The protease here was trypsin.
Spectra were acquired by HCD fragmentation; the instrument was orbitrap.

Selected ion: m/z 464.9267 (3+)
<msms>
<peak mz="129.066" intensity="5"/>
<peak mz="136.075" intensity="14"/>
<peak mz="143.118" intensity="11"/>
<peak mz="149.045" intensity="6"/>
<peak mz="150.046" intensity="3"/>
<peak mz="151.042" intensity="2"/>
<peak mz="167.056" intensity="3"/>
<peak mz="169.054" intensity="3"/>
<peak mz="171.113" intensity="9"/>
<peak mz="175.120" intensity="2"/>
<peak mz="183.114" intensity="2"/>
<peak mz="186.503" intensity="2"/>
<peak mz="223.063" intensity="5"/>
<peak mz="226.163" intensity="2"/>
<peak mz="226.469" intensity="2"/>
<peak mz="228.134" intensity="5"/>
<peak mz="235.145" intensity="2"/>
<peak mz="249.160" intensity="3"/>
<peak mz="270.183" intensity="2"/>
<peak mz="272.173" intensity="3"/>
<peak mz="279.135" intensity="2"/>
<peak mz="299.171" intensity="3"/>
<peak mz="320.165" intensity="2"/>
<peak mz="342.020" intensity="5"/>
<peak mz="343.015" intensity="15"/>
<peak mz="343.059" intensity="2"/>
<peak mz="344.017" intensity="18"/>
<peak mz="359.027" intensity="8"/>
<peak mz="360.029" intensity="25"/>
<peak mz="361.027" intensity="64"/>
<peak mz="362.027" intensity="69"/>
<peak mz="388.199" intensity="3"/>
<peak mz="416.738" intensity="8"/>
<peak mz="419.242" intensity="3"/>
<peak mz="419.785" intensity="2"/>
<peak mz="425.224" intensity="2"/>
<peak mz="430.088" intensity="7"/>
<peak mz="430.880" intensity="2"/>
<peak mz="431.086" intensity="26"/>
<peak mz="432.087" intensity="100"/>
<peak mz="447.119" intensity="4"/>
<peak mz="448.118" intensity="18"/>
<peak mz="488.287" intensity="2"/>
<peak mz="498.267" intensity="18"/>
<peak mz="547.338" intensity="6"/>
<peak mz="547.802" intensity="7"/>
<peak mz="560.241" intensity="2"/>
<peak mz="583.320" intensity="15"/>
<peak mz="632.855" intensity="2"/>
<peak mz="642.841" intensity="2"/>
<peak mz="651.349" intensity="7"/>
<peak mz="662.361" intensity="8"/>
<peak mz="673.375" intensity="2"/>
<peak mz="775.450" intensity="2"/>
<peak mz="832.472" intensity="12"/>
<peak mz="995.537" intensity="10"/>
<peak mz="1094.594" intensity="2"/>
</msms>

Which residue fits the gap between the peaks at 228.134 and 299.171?
Spacing 71.037 -> alanine (A), residue mass 71.037.

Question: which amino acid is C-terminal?
R, arginine.

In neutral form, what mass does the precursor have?
Neutral mass = 3 × (m/z − 1.00728) = 1391.758 Da.

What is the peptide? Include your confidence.
GAVAVYGIDKFPR (0.99)

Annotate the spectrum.
ion	m/z
y1 +R	175.120
y2 +P	272.173
y3 +F	419.242
y4 +K	547.338
y5 +D	662.361
y6 +I	775.450
y7 +G	832.472
y7++	416.738
y8 +Y	995.537
y8++	498.267
y9 +V	1094.594
y9++	547.802
y10++ +A	583.320
y11++ +V	632.855
b2 +GA	129.066
b3 +V	228.134
b4 +A	299.171
internal-VAV	270.183
Imm-Y	136.075

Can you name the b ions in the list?
b2, b3 and b4.